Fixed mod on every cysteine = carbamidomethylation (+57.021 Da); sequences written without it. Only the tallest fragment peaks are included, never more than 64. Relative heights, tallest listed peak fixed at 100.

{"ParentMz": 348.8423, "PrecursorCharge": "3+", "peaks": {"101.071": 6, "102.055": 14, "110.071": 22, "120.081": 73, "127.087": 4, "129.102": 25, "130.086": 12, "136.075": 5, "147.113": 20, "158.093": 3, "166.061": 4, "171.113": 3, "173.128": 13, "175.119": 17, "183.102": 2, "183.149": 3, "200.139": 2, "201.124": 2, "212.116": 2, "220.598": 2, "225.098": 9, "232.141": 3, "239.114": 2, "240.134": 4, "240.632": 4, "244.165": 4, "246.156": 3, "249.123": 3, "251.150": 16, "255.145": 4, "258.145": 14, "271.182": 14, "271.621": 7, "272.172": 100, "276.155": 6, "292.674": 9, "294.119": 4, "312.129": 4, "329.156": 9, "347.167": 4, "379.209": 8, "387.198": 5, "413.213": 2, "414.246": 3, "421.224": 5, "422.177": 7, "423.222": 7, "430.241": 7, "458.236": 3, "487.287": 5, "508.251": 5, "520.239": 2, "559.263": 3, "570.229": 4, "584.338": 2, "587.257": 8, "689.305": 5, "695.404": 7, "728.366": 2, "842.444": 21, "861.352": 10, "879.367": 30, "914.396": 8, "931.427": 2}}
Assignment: IHQENFEK (99%)
Formula: C46H69N13O15 | Theoretical neutral mass: 1043.5036 Da | Matched intensity: 39% | Backbone bonds with an ion: 7 of 7 | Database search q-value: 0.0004 | Measured neutral mass: 1043.505 Da | Stretches of unproven order: none
Peaks accounted for: 120.081 -> immonium F, 129.102 -> y1-H2O, 110.071 -> immonium H, 147.113 -> y1, 251.150 -> b2, 258.145 -> y2-H2O, 102.055 -> immonium E, 130.086 -> y1-NH3, 914.396 -> y7-NH3, 379.209 -> b3, 423.222 -> y3, 276.155 -> y2, 101.071 -> immonium Q, 508.251 -> b4, 931.427 -> y7, 212.116 -> y3++, 520.239 -> y4-NH3

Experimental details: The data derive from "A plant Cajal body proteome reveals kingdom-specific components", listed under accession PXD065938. The analysed material came from Nicotiana benthamiana. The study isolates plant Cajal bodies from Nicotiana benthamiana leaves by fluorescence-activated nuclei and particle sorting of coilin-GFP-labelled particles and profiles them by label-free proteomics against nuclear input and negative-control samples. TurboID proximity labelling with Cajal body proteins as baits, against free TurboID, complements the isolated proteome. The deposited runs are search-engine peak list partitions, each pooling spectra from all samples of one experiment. Conditions of this sample: material: leaf nuclear fractions and isolated Cajal bodies; extract: fluorescence-activated sorted nuclei and particles, crosslink reversed; method: label-free, Orbitrap Exploris 480, top20 HCD; pooled peak list. Protease: trypsin. Where isotope peaks gave a fragment's charge, it was converted to its singly charged m/z.